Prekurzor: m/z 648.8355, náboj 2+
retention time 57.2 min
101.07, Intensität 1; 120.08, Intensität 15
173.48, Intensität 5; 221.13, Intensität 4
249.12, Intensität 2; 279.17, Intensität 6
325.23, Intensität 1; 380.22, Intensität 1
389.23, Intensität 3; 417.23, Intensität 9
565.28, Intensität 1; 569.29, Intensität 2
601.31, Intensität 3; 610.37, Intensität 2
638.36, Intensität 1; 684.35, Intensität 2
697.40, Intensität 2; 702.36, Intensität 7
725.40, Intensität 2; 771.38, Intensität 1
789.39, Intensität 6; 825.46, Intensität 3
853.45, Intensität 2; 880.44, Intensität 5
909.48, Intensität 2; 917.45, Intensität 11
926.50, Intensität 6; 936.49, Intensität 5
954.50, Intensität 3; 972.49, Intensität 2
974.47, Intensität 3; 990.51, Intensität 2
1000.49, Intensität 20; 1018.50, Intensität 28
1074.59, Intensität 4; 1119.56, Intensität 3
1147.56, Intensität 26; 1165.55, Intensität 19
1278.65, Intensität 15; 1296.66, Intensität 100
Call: RM[+15.9949]IPSTSQTFL [high]
PTMs: oxidation on M2
Formula: C56H93N15O18S
Explained intensity: 84%
Bonds covered: 7 of 10
Source protein: Leucine-rich repeat and fibronectin type III domain-containing protein 1 (LRFN1, Q9P244)
Ions assigned: immonium Q (101.07) | immonium F (120.08) | int. TF-CO (221.13) | int. TF (249.12) | y2 (279.17) | y3 (380.22) | a3 (389.23) | b3 (417.23) | b5 (601.31) | b6-CH4SO (638.36) | b6-H2O (684.35) | b6 (702.36) | b7-CH4SO (725.40) | b7-H2O (771.38) | b7 (789.39) | b8-CH4SO (853.45) | y8 (880.44) | b8 (917.45) | b9-CH4SO (954.50) | a9 (990.51) | b9-H2O (1000.49) | b9 (1018.50) | b10-H2O (1147.56) | b10 (1165.55) | parent (1296.66)

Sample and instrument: Derived from Homo sapiens. Was there a digestion step? No, the peptides were measured without protease treatment. Instrument of acquisition: Orbitrap Fusion.